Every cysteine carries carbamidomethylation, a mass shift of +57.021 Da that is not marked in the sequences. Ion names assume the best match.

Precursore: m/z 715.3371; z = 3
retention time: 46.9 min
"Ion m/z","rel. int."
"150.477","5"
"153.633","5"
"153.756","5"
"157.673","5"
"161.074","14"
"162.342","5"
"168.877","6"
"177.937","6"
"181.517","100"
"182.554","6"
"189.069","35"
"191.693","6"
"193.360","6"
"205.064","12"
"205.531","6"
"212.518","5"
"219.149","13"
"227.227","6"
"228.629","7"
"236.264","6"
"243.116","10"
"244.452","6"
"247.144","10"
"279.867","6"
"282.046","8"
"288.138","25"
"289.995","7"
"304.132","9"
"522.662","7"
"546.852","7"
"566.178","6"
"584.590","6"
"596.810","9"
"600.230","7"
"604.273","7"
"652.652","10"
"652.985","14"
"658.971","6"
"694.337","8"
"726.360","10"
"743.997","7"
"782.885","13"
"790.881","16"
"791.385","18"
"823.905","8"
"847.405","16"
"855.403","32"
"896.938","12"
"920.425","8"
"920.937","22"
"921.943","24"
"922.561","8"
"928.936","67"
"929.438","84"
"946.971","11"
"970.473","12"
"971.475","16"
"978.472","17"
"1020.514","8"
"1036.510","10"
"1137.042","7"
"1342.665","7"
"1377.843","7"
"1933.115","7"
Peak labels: 1036.51 (y9); 596.81 (y10++ +R); 726.36 (y12++ +MQ); 790.88 (y13++ +E); 855.40 (y14++ +E); 928.94 (y15++ +F); 978.47 (y16++ +V); 652.65 (y16+++); 189.07 (b2 +GM); 288.14 (b3 +V); 896.94 (y15-CH4SO++); 920.43 (y15-NH3++); 161.07 (a2); 652.99 (y16+++ iso1); 791.39 (y13++ iso1); 929.44 (y15++ iso1)
Peptide: GMVFEEMQRPGTPM[+15.9949]YNIK
ID confidence: likely, 80%
Runners-up: GMVFEEM[+15.9949]QRPGTPMYNIK - unlikely, 10%
Positional isomers that this scan does not fully resolve.
From protein: Elongation factor Tu, chloroplastic (CHLRE_12g516200v5, A8JHX9); Protein positions: 755-772; Organism: Chlamydomonas reinhardtii

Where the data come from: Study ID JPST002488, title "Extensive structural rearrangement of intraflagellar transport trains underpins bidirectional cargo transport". The specimen is from Chlamydomonas reinhardtii. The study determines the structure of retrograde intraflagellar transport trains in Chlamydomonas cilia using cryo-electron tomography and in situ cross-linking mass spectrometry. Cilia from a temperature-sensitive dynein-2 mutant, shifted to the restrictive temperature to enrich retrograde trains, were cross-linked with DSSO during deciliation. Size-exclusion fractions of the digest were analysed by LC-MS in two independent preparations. Experimental condition: strain: CC-4422 (dhc1b-3, mt+); genotype: dhc1b-3 temperature-sensitive dynein-2 heavy chain mutant; material: cilia; treatment: 34 °C for 10 hours, in situ DSSO cross-linking; medium: Tris-acetate-phosphate (TAP); extract: DSSO cross-linked peptides, size exclusion chromatography fraction; fraction: SEC C4. Enzyme: trypsin. Analysis was carried out on Orbitrap Eclipse.